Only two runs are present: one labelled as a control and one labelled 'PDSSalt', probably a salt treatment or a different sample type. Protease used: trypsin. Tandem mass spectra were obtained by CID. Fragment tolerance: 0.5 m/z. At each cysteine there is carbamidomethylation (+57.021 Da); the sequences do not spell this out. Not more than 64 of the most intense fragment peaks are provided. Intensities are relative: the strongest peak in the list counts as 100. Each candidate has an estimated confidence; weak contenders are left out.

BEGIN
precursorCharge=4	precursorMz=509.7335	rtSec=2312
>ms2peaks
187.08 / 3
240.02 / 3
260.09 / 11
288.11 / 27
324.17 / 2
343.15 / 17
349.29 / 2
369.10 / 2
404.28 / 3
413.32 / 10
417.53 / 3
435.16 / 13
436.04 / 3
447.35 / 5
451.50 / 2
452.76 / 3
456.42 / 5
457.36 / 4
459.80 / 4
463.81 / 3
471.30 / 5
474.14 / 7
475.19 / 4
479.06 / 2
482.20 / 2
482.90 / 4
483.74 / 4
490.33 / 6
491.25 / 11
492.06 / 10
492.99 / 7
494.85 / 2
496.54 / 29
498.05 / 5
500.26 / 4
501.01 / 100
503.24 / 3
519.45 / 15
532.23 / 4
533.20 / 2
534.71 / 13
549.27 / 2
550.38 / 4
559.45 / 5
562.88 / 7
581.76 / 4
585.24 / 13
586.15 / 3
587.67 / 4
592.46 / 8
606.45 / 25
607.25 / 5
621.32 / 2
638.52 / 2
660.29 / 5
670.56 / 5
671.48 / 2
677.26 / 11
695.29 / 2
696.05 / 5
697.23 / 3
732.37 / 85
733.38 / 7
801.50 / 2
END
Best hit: EQEYFQSSPDYGHLAHK [90%]
Modifications: none
Formula: C91H126N24O30
Error: -1.1 ppm
Share of listed intensity explained: 16%
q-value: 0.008
Observed mass: 2034.905 Da
Peak assignments:
  496.54 y13+++
  606.45 y11++ or b10++
  519.45 y9++
  491.25 b8-H2O++
  413.32 y7++ or b6++